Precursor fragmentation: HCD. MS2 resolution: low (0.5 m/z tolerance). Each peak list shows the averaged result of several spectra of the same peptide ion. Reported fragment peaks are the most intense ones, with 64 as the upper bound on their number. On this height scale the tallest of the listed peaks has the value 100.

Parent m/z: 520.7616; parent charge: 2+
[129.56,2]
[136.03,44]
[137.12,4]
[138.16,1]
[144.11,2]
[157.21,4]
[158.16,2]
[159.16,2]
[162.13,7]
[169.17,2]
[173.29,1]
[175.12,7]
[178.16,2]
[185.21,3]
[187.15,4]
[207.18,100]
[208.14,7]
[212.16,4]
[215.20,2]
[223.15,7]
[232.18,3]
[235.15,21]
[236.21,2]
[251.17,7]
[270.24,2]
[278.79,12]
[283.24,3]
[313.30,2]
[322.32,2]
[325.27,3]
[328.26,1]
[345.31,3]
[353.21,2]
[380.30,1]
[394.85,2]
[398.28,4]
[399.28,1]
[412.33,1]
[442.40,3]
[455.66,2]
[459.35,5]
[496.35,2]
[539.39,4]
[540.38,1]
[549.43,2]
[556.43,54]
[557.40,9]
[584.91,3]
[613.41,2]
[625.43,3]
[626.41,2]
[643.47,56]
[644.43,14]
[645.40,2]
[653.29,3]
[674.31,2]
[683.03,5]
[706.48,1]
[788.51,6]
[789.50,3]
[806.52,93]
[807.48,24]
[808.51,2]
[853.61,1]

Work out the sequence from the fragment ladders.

The 2+ precursor ion, m/z 520.7616, has neutral mass 1039.509 Da.

y ladder, read from the C-terminal end, beginning with water plus a proton (19.018):
y1 175.12: +156.10 = R
y2 232.18: +57.06 = G
y3 345.31: +113.13 = L/I
y4 459.35: +114.04 = N
y5 556.43: +97.08 = P
y6 643.47: +87.04 = S
y7 806.52: +163.05 = Y
Last y ion to whole peptide (MH+): 234.00 = a gap of unknown composition

b fragments, read from the N-terminus, starting with one proton (1.007):
b 235.15: +234.14 = a gap of unknown composition
b 398.28: +163.13 = Y

Putting the steps together: <234.14>YSPNLGR. This is not a full sequence. Mass does not tell L from I, so L stands for either.

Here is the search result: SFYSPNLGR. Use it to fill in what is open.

SF accounts for the 234.14 gap (calc. 234.100).
The whole peptide comes to 1039.509 Da, against 1039.509 measured.

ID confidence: 99%
Annotation: 175.12 [y1], 232.18 [y2], 345.31 [y3], 459.35 [y4], 556.43 [y5], 278.79 [y5^2+], 643.47 [y6], 322.32 [y6^2+], 806.52 [y7], 235.15 [b2], 398.28 [b3], 157.21 [y1-H2O], 442.40 [y4-NH3], 539.39 [y5-NH3], 625.43 [y6-H2O], 788.51 [y7-H2O], 207.18 [a2], 136.03 [Imm-Y], 399.28 [b3 isotope], 540.38 [y5-NH3 isotope], 557.40 [y5 isotope], 644.43 [y6 isotope], 807.48 [y7 isotope]